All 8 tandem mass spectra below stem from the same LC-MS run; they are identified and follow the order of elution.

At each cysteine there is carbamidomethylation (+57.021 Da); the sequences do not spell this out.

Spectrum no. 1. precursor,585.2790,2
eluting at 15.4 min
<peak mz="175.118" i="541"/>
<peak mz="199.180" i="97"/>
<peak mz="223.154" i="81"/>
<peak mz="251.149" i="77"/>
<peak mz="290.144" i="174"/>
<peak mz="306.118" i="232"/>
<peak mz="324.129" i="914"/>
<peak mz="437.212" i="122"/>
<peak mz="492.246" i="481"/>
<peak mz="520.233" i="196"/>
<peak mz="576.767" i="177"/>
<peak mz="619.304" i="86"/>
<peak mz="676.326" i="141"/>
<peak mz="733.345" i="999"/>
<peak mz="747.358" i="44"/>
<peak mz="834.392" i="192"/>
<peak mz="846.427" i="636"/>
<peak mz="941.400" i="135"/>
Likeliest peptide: GEHINVTEDR
Match confidence: 99%
Could also be: none
Molecular formula: C47H76N16O19
Calculated mass: 1168.5473 Da
Precursor mass error: -3.3 ppm
Bonds covered: 7 of 9
Measured neutral mass: 1168.543 Da
Residues whose order the peaks leave open: G1-E2, T7-E8
Identified fragments: y1 (175.118) | int HI-CO (223.154) | int HI (251.149) | y2 (290.144) | b3-H2O (306.118) | b3 (324.129) | b4 (437.212) | y8++ (492.246) | y4 (520.233) | precursor-NH3++ (576.767) | y5 (619.304) | y6 (733.345) | y7 (846.427)

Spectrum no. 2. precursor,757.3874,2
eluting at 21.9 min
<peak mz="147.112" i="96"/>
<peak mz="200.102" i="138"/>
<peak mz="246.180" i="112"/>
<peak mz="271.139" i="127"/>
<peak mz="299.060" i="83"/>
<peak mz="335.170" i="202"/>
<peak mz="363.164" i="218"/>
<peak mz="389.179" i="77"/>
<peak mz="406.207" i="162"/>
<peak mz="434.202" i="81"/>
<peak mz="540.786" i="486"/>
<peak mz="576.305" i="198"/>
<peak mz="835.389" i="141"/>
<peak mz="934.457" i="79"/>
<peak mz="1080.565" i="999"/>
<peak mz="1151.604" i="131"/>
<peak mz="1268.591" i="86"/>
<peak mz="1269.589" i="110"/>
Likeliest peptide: AGAYAPTHEEVAAVK
Match confidence: 90%
Could also be: none
Molecular formula: C67H104N18O22
Calculated mass: 1512.7573 Da
Precursor mass error: +2.0 ppm
Bonds covered: 5 of 14
Measured neutral mass: 1512.760 Da
Residues whose order the peaks leave open: A1-A3, P6-A13
Identified fragments: y1 (147.112) | b3 (200.102) | y2 (246.180) | a4 (335.170) | b4 (363.164) | a5 (406.207) | b5 (434.202) | y10++ (540.786) | y11++ (576.305) | y10 (1080.565) | y11 (1151.604) | b13 (1268.591) | b13 iso1 (1269.589)

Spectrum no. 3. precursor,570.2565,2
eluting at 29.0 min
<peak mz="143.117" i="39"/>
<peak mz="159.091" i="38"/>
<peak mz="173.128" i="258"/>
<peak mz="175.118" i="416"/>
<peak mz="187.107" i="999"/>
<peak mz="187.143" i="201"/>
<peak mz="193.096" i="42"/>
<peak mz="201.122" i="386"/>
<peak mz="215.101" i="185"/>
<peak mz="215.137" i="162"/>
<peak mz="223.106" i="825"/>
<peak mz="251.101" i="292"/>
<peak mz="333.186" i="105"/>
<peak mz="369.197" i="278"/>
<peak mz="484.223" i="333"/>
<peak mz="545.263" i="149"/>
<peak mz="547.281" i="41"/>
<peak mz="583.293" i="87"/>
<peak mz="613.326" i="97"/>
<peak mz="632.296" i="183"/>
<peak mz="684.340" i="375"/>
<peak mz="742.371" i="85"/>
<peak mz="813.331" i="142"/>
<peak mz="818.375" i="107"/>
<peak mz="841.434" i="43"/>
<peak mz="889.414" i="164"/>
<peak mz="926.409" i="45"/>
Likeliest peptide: SYAWSPDGTR
Match confidence: 90%
Could also be: none
Molecular formula: C50H70N14O17
Calculated mass: 1138.5043 Da
Precursor mass error: -5.2 ppm
Bonds covered: 6 of 9
Measured neutral mass: 1138.498 Da
Residues whose order the peaks leave open: S1-Y2, P6-D7, G8-T9
Identified fragments: imm. W (159.091) | y1 (175.118) | a2 (223.106) | b2 (251.101) | y3 (333.186) | y5 (545.263) | y6 (632.296) | y7 (818.375) | y8 (889.414)

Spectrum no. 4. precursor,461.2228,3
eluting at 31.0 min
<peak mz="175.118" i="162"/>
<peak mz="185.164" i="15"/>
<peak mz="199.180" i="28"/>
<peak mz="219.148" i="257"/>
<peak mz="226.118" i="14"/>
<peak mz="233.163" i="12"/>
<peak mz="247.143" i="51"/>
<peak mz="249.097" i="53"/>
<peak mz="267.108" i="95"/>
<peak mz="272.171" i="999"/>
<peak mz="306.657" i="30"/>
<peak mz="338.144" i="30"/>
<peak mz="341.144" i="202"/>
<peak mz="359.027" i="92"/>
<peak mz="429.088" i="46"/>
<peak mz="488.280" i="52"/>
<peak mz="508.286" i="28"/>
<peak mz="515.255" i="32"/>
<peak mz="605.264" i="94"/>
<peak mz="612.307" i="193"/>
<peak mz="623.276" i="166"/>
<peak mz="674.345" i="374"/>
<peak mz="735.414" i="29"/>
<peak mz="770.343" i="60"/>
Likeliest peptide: EHAGIDFPQDPR
Match confidence: 99%
Could also be: none
Molecular formula: C60H88N18O20
Calculated mass: 1380.6422 Da
Precursor mass error: +3.1 ppm
Bonds covered: 7 of 11
Measured neutral mass: 1380.647 Da
Residues whose order the peaks leave open: E1-H2, G4-D6, Q9-D10
Identified fragments: y1 (175.118) | int PQ (226.118) | b2-H2O (249.097) | b2 (267.108) | y2 (272.171) | y5++ (306.657) | b3 (338.144) | int PQD (341.144) | y4 (515.255) | b6-H2O (605.264) | y5 (612.307) | b6 (623.276) | b7 (770.343)

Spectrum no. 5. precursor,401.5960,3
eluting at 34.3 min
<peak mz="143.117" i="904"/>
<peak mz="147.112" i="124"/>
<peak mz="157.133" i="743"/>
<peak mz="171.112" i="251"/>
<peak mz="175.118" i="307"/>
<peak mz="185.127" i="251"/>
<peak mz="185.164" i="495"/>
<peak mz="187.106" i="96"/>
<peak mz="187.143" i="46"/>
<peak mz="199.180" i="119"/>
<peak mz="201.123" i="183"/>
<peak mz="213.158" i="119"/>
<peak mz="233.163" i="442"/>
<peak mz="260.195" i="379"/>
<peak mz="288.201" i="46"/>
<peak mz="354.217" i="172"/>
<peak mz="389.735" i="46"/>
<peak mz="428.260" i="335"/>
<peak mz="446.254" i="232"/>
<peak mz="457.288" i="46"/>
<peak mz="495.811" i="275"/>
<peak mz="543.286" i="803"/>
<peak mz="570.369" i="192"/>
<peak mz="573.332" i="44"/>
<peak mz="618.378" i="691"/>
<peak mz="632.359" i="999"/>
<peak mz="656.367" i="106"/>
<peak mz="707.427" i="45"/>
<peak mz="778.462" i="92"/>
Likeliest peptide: VVILAHLGRPK
Match confidence: 85%
Could also be: VIVLAHLGRPK - 5%
Molecular formula: C56H99N17O12
Calculated mass: 1201.7659 Da
Precursor mass error: +0.2 ppm
Bonds covered: 5 of 10
Measured neutral mass: 1201.766 Da
Residues whose order the peaks leave open: V1-L4, G8-P10
Identified fragments under the best match: y1 (147.112) | y6++ (354.217) | y7++ (389.735) | y4 (457.288) | y5 (570.369) | y6 (707.427) | y7 (778.462)

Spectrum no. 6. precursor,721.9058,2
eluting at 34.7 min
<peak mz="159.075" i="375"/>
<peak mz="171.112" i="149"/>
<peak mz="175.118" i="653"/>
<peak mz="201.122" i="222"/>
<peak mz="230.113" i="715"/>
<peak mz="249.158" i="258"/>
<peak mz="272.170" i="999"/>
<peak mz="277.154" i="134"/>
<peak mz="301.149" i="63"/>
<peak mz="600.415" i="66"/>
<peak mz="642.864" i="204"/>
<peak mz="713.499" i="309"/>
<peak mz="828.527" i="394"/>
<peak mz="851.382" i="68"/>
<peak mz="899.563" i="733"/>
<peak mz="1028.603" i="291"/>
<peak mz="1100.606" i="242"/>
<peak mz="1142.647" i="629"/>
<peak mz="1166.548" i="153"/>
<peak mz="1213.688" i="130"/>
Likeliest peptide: SAAANEADLALIKR
Match confidence: 99%
Could also be: none
Molecular formula: C61H107N19O21
Calculated mass: 1441.7889 Da
Precursor mass error: +5.6 ppm
Bonds covered: 9 of 13
Measured neutral mass: 1441.797 Da
Residues whose order the peaks leave open: S1-A2, A10-K13
Identified fragments: b2 (159.075) | y1 (175.118) | b3 (230.113) | b4 (301.149) | y5 (600.415) | y12++ (642.864) | y6 (713.499) | y7 (828.527) | y8 (899.563) | y9 (1028.603) | y10 (1142.647) | y11 (1213.688)

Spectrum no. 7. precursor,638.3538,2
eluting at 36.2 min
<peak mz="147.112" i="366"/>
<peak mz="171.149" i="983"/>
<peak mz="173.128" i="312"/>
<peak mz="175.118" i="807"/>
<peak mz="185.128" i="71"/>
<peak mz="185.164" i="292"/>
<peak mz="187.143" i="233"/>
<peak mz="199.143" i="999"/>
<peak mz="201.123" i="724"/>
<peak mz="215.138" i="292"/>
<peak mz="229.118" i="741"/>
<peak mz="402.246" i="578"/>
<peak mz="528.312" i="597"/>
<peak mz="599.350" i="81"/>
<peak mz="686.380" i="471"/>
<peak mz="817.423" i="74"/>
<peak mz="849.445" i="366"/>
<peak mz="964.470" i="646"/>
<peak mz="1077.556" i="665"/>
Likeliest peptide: VVIDYSAPNVAK
Match confidence: 99%
Could also be: none
Molecular formula: C58H94N14O18
Calculated mass: 1274.6871 Da
Precursor mass error: +4.7 ppm
Bonds covered: 7 of 11
Measured neutral mass: 1274.693 Da
Residues whose order the peaks leave open: P8-A11
Identified fragments: y1 (147.112) | a2 (171.149) | b2 (199.143) | y2-NH3 (201.123) | int ID (229.118) | y5 (528.312) | y6 (599.350) | y7 (686.380) | y8 (849.445) | y9 (964.470) | y10 (1077.556)

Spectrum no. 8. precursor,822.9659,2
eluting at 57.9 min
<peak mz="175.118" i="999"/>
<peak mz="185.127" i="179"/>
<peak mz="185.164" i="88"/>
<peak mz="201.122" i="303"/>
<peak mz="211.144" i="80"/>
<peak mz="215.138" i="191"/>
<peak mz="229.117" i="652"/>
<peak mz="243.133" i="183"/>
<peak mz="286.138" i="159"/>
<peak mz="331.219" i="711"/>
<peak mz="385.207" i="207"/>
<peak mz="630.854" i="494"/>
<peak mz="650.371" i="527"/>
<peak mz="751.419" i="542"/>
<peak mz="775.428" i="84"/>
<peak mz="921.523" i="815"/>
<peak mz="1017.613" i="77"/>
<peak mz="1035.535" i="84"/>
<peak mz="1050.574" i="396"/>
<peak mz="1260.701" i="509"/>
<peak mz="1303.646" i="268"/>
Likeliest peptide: VGIDPLEGITPAVAHR
Match confidence: 90%
Could also be: none
Molecular formula: C73H121N21O22
Calculated mass: 1643.8995 Da
Precursor mass error: +10.8 ppm
Bonds covered: 6 of 15
Measured neutral mass: 1643.917 Da
Residues whose order the peaks leave open: V1-D4, P5-L6, G8-I9, P11-H15
Identified fragments: y1 (175.118) | int ID-CO (201.122) | int PL (211.144) | int IT (215.138) | int ID (229.117) | int LE (243.133) | int GID (286.138) | b4 (385.207) | y12++ (630.854) | y6 (650.371) | y7 (751.419) | y9 (921.523) | y10 (1050.574) | y12 (1260.701)

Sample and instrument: Ancient dental calculus from individuals of the western Eurasian steppe, from the Eneolithic to the Late Bronze Age, was analysed by shotgun palaeoproteomics. The aim was to detect dietary milk proteins and their animal source, and to test whether dairying began at the start of the Early Bronze Age. Each run is one individual's calculus extract. Sample details: organism: Homo sapiens; material: dental calculus (ancient). For digestion, trypsin was used. Instrument for these spectra: Q Exactive HF.